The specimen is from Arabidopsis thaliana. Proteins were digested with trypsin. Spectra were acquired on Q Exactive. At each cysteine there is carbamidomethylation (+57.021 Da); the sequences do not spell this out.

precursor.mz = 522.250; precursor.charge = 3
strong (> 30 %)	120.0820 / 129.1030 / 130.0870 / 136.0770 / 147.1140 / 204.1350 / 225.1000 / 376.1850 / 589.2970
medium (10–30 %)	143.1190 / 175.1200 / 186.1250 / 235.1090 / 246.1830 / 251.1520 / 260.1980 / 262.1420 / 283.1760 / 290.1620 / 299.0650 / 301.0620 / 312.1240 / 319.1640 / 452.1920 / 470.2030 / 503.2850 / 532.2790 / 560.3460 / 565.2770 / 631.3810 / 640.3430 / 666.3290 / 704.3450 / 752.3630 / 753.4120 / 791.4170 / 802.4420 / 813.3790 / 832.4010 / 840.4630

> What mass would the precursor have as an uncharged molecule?
1563.728 Da. Working: subtract the proton mass 1.00728 from the m/z, then multiply by 3.

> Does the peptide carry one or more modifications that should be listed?
None.

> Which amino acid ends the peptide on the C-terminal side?
Lysine (K)

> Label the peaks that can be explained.
129.10  y1-H2O
130.09  y1-NH3
136.08  imm. Y
147.11  y1
186.13  y2-H2O
204.14  y2
225.10  b2
319.16  y3
376.19  y4
452.19  b5-H2O
470.20  b5
532.28  y6
565.28  b6-H2O
589.30  y7
666.33  b7-H2O
752.36  y8
813.38  b8

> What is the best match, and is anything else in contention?
1) SHSASITEYGGVGDGK [99%]

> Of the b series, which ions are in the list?
b2, b5 and b8.

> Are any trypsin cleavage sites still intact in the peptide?
None present.

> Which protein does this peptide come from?
RIC1 C-terminal alpha solenoid region domain-containing protein (C24_LOCUS16402, A0A5S9XMS9), residues 1252 to 1267; number of other genes with the same peptide: 2.

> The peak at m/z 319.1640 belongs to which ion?
m/z 319.1640, ion y3, the last 3 residues (DGK), charge 1+.